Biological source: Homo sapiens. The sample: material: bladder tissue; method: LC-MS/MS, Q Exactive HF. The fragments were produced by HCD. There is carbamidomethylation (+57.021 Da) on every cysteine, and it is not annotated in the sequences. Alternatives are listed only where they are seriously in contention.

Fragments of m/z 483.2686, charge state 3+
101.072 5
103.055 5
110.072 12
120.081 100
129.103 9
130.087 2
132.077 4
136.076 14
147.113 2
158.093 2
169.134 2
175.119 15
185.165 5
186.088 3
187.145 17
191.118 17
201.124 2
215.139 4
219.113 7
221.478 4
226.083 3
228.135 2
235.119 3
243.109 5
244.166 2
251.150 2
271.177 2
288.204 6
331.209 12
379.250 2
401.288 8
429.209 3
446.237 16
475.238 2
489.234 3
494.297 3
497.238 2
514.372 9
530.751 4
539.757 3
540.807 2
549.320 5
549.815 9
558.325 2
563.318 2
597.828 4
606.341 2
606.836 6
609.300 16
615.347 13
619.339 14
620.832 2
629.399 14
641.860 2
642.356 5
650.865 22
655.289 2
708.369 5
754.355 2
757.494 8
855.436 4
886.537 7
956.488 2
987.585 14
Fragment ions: 175.119 y1; 288.204 y2; 401.288 y3; 514.372 y4; 629.399 y5; 757.494 y6; 379.250 y6^2+; 886.537 y7; 987.585 y8; 494.297 y8^2+; 558.325 y9^2+; 615.347 y10^2+; 650.865 y11^2+; 219.113 b2; 158.093 y1-NH3; 271.177 y2-NH3; 549.320 y9-H2O^2+; 549.815 y9-NH3^2+; 606.341 y10-H2O^2+; 606.836 y10-NH3^2+; 641.860 y11-H2O^2+; 642.356 y11-NH3^2+; 191.118 a2; 186.088 int AN; 243.109 int NQ; 101.072 imm(Q); 120.081 imm(F)
Sequence: FANQTEKDILLR (toss-up, 50%); FANQTEKDIILR (toss-up, 50%)
These differ only by I and L, which have the same mass.
Measured neutral mass: 1446.784 Da